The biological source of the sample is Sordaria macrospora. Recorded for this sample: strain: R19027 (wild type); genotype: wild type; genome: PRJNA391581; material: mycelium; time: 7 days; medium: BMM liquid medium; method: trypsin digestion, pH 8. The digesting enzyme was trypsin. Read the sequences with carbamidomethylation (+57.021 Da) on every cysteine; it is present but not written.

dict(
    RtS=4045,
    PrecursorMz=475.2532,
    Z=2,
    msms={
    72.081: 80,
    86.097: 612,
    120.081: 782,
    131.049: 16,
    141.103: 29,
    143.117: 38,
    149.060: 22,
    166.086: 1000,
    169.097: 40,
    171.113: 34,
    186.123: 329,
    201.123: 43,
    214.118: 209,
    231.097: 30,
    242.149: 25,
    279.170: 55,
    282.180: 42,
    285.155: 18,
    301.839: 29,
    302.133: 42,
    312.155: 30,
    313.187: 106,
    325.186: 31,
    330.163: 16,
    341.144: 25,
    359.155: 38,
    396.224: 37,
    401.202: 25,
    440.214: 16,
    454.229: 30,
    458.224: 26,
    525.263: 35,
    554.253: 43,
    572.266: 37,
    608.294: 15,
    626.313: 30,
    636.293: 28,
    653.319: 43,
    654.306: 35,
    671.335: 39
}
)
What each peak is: 166.086: y1 +F, 279.170: y2 +L, 214.118: b2 +NV, 313.187: b3 +V, 671.335: b7, 396.224: b4-18, 525.263: b5-18, 653.319: b7-18, 654.306: b7-17, 186.123: a2, 143.117: internal GL-28, 171.113: internal GL, 201.123: internal VT, 231.097: internal TE, 242.149: internal AGL, 302.133: internal TEA, 312.155: internal VTE-18, 330.163: internal VTE, 359.155: internal TEAG, 401.202: internal VTEA, 72.081: immonium V, 86.097: immonium L/I, 120.081: immonium F
Assignment: NVVTEAGLF [probable, 95%]
PTMs: none; Elemental formula: C43H68N10O14; Calculated monoisotopic mass: 948.4916 Da; Explained intensity: 89%; Bonds covered: 4 of 8; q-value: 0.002; Taxon: Sordaria macrospora; Peptide ends: one end was not made by the enzyme; Order not fixed by the main ion series: N1-V2, T4-G7